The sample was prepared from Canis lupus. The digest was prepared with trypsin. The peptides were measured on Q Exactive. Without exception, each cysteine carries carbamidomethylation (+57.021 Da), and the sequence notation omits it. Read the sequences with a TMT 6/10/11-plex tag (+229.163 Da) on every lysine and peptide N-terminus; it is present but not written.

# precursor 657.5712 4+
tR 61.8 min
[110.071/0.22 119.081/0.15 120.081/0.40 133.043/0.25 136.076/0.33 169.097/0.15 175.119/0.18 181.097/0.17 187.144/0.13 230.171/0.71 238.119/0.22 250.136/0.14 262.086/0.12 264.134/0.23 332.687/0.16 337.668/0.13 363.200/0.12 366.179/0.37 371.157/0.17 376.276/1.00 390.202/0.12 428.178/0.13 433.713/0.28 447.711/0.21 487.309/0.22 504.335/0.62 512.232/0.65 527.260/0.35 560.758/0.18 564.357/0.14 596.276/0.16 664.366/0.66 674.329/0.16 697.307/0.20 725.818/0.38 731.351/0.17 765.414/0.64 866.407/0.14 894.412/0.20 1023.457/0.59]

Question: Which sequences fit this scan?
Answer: CHFGYEPASDGPTTLTCQK (confidence 99%)

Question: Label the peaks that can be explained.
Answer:
y1	376.276
tag ion	230.171
y3	664.366
b6^2	512.232
y4	765.414
y2	504.335
b6	1023.457
immonium F	120.081
b11^2	725.818
b4^2	366.179
b2	527.260
immonium Y	136.076
immonium C(cam)	133.043
b2^2	264.134
immonium H	110.071
y2-NH3	487.309
b5^2	447.711
b5	894.412
b10^2	697.307
b7^2	560.758
b4	731.351
int. PASD	371.157
y3^2	332.687
b3	674.329
b8^2	596.276
int. PA	169.097
int. PASDG	428.178
b3^2	337.668
int. TC	262.086
b1	390.202